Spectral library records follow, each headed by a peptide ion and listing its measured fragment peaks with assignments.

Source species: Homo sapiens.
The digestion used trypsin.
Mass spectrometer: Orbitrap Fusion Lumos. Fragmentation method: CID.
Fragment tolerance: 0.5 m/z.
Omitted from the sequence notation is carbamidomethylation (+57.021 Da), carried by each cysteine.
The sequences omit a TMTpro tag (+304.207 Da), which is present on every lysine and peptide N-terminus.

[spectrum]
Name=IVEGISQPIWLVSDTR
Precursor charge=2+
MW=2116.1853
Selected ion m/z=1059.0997
	[390.38:20] a1+
	[418.40:56] b1+
	[451.42:17]
	[517.42:31] b2+
	[518.42:17]
	[581.67:25]
	[618.52:13] a3+
	[646.46:57] b3+
	[647.51:16] b3+ M+1
	[690.43:15] y6+
	[703.45:21] b4+
	[741.88:47]
	[742.80:26]
	[788.47:14] a5+
	[808.70:14]
	[816.44:40] b5+
	[817.52:38]
	[876.47:17] y7+
	[877.36:20]
	[903.57:16] b6+
	[904.56:20]
	[936.15:14]
	[1013.63:30] b7-H2O+
	[1014.57:44] b7-NH3+
	[1031.62:52] b7+
	[1032.62:41] b7+ M+1
	[1041.46:20]
	[1048.55:22]
	[1049.74:18]
	[1050.80:74]
	[1086.59:61] y9+
	[1087.57:86]
	[1162.73:19]
	[1163.76:13]
	[1214.58:14] y10+
	[1215.65:18]
	[1241.88:31] b9+
	[1242.87:30] b9+ M+1
	[1276.67:12]
	[1277.68:28]
	[1301.60:29] y11+
	[1302.66:81]
	[1377.13:38]
	[1428.86:15]
	[1471.78:14] y13+
	[1472.77:61]
	[1473.76:22]
	[1541.83:20]
	[1601.89:48]
	[1602.86:16]
	[1640.95:23]
	[1699.88:26] y15+
	[1700.87:100]
	[1702.11:22]
	[1842.94:63]
	[1843.79:14]
	[1956.82:20]
	[1957.95:44]
	[1958.91:27]
	[1959.89:15]
	[1960.86:26]
	[1962.01:30]
	[1962.95:43]
	[1964.00:42]
Match probability: 99%

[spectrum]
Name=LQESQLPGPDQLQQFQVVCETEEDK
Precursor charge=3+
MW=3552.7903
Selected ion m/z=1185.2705
	[451.36:5] y1+
	[566.23:4] y2+
	[675.34:3] b3+
	[695.49:9] y3+
	[770.77:4] y10++
	[806.17:4] b12++
	[824.42:7] y4+
	[890.46:17] b5+
	[891.51:12]
	[908.35:4]
	[925.32:9] y5+ or b14-H2O++
	[926.28:6]
	[934.68:7]
	[972.83:12] y13++
	[999.65:4]
	[1002.30:4]
	[1003.56:100] b6+
	[1004.60:55] b6+ M+1
	[1005.59:9]
	[1008.03:21] b15++
	[1054.54:4] y6+
	[1055.35:3]
	[1056.33:4]
	[1072.70:5]
	[1093.42:4]
	[1112.82:7]
	[1121.51:38] b17++
	[1122.42:9]
	[1132.75:5]
	[1140.51:4] b8-NH3+
	[1157.64:3] b8+
	[1171.04:13] b18++
	[1173.73:3]
	[1197.52:3] y7-NH3+
	[1214.51:27] y7+
	[1215.50:16] y7+ M+1
	[1238.51:4]
	[1267.23:7] y19-H2O++
	[1267.93:7]
	[1268.87:4]
	[1275.94:10]
	[1276.57:90] y19++
	[1277.32:84]
	[1313.60:14] y8+
	[1314.52:8] y8+ M+1
	[1315.47:6]
	[1324.40:3]
	[1333.05:16] y20++
	[1333.77:17]
	[1338.52:5]
	[1412.77:9] y9+
	[1413.67:6] y9+ M+1
	[1441.44:4]
	[1495.04:5]
	[1496.03:8]
	[1498.71:4]
	[1504.99:4] y23++
	[1540.61:5] y10+
	[1541.89:5]
	[1610.94:7] b12+
	[1612.04:7] b12+ M+1
	[1739.96:6]
	[1867.87:4]
	[1868.97:4]
Match probability: 99%

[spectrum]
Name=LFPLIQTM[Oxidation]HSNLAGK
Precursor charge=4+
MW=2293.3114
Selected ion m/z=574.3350
	[290.30:8] y3++
	[331.75:2]
	[346.91:2]
	[367.86:2]
	[388.32:3]
	[444.88:6]
	[445.53:2]
	[451.43:14] y1+
	[452.57:4] y1+ M+1
	[467.72:3]
	[471.35:3]
	[477.18:5]
	[492.45:2]
	[497.96:3]
	[507.36:5]
	[508.40:63] y2+
	[509.49:9] y2+ M+1
	[515.49:15]
	[518.06:2]
	[519.96:2]
	[525.94:2]
	[529.80:8]
	[530.60:2]
	[535.21:2]
	[538.39:2]
	[545.37:3]
	[547.45:2]
	[548.25:2]
	[551.53:5]
	[552.81:3]
	[556.37:2]
	[557.12:3]
	[558.15:4]
	[559.63:3]
	[562.18:4]
	[563.24:4]
	[564.34:2]
	[565.61:21] b2+
	[566.87:8]
	[567.57:3]
	[568.40:4]
	[579.29:7] y3+
	[580.29:4]
	[581.44:4]
	[587.26:2]
	[590.63:9]
	[596.56:100]
	[609.74:5]
	[615.57:21]
	[659.48:2]
	[686.04:2]
	[702.89:2]
	[703.74:2]
	[704.55:2]
	[714.96:2]
	[751.53:2]
	[772.58:6]
	[775.44:6] b4+
	[776.41:2] b4+ M+1
	[802.22:42] b11++
	[849.25:2]
	[858.79:35] b12++
	[866.34:2]
	[867.44:2]
Match probability: 99%

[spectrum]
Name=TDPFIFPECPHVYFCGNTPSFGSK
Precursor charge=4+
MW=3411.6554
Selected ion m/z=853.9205
	[361.16:3]
	[450.34:14]
	[451.42:64] y1+
	[452.37:3] y1+ M+1
	[454.96:3]
	[463.78:21] y6++
	[538.56:3] y2+
	[549.33:4]
	[550.37:24]
	[595.32:18] y3+
	[675.16:4]
	[679.33:6]
	[694.26:4]
	[739.71:8]
	[742.27:4]
	[766.41:3]
	[775.40:46]
	[793.46:4]
	[794.42:21]
	[795.41:5]
	[810.12:6]
	[810.92:65]
	[823.44:8] b11++
	[826.41:8]
	[829.89:41] y5+
	[831.07:3] y5+ M+1
	[839.00:3]
	[840.52:3]
	[845.09:19]
	[878.47:2] b5+
	[879.35:2]
	[883.54:3]
	[884.46:45] y13++
	[885.39:6]
	[913.43:4]
	[922.32:3]
	[923.53:2]
	[926.41:6]
	[928.57:4]
	[934.41:6]
	[936.35:3]
	[941.58:23]
	[954.71:3] b13++
	[959.25:4]
	[1006.48:27]
	[1012.55:8]
	[1028.34:3] b14++
	[1046.55:3]
	[1047.27:3]
	[1055.99:100]
	[1076.25:12]
	[1083.59:3]
	[1099.37:2]
	[1186.17:5]
	[1188.62:2]
	[1189.71:14]
	[1193.47:3]
	[1194.51:3]
	[1195.39:3]
	[1244.01:15] b18++
	[1244.90:20]
	[1478.65:3]
	[1549.75:7]
	[1620.72:5]
Match probability: 99%